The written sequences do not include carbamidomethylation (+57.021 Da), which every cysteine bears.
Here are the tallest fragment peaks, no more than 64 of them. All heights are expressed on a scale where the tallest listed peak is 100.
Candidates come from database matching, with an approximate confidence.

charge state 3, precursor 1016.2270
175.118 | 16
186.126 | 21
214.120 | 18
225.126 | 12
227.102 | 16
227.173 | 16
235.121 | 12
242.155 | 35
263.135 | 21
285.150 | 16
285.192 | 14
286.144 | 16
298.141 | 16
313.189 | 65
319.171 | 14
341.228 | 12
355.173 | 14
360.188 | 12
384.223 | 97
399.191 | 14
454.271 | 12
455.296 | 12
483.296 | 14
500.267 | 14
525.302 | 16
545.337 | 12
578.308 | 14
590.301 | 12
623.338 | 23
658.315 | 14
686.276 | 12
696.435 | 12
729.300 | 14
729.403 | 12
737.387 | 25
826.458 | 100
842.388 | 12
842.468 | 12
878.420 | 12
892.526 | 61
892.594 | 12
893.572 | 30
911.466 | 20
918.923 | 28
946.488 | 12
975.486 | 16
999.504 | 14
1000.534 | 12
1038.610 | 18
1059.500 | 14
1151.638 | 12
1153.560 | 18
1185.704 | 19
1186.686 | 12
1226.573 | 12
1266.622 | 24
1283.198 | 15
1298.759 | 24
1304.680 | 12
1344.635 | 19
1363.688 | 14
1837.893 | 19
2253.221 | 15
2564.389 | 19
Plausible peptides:
1) NVVAVPDVPEATSGADLLIFVIPHQFIGK, probability 90%
Molecular formula: C142H224N34O40
Precursor mass error: +1.7 ppm
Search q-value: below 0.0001
Measured neutral mass: 3045.659 Da
Annotation: 186.126 a2, 214.120 b2, 285.192 a3, 298.141 internal-PEA, 313.189 b3, 384.223 b4, 455.296 a5, 483.296 b5, 729.403 y6, 826.458 y7, 1038.610 y9, 1283.198 b25-H2O++, 1298.759 y11, 2253.221 y21, 2564.389 y24

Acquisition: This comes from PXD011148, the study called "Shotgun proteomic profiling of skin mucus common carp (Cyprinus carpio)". The material is from Cyprinus carpio. Experimental condition: material: skin mucus; treatment: non-exposed control; group: non-exposed control. The enzyme used for digestion was trypsin. MS/MS acquired on TripleTOF 5600.